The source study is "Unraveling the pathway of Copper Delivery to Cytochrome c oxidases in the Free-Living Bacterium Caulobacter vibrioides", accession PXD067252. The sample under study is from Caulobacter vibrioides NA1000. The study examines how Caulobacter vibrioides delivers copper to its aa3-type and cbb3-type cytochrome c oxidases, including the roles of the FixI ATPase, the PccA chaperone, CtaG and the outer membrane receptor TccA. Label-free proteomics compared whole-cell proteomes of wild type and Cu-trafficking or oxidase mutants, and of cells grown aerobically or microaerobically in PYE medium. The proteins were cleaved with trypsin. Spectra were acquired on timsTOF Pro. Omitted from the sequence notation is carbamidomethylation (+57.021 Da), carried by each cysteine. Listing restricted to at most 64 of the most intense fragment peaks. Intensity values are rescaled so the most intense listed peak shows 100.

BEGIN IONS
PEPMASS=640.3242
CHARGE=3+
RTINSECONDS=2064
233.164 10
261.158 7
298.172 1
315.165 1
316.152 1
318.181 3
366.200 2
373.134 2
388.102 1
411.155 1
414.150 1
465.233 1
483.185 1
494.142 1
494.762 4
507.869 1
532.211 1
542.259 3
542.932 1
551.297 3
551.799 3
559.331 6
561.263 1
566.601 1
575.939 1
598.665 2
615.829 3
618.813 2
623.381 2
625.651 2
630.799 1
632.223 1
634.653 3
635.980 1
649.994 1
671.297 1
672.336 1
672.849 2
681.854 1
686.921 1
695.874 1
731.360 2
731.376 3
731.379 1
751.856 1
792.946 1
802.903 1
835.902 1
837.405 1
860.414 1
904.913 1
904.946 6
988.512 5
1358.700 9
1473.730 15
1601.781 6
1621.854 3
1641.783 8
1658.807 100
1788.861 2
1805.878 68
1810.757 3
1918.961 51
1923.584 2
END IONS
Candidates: unidentified
Precursor neutral mass: 1917.951 Da